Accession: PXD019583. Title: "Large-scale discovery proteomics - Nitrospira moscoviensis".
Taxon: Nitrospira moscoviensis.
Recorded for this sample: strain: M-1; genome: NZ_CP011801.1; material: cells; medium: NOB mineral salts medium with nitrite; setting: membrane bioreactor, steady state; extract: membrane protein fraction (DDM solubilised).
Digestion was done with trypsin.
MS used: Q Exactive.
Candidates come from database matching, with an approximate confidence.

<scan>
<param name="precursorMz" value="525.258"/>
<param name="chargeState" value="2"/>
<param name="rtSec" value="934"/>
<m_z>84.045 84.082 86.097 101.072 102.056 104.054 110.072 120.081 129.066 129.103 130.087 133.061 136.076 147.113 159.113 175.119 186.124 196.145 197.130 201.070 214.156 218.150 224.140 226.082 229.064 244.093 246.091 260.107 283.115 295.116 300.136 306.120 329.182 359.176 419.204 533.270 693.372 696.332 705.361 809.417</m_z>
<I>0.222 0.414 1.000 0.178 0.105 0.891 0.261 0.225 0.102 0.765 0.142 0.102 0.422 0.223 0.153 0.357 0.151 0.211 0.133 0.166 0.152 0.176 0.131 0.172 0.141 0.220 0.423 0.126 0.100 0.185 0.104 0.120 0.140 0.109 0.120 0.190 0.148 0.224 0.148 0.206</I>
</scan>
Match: MNVMQVEAK
Estimated confidence: 90%
Molecular formula: C43H76N12O14S2
Bonds covered: 4 of 8
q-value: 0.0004
Protein match: Probable cytosol aminopeptidase (pepA, A0A0K2G6Y2)
Position in protein: 1-9
Species: Nitrospira moscoviensis
Observed mass: 1048.501 Da
Peak annotations:
- 147.113: y1
- 218.150: y2
- 705.361: y6
- 246.091: b2
- 129.103: y1-H2O
- 130.087: y1-NH3
- 329.182: y3-H2O
- 229.064: b2-NH3
- 359.176: int. VMQ
- 84.045: imm E-H2O
- 84.082: imm K-NH3
- 101.072: imm Q
- 102.056: imm E
- 104.054: imm M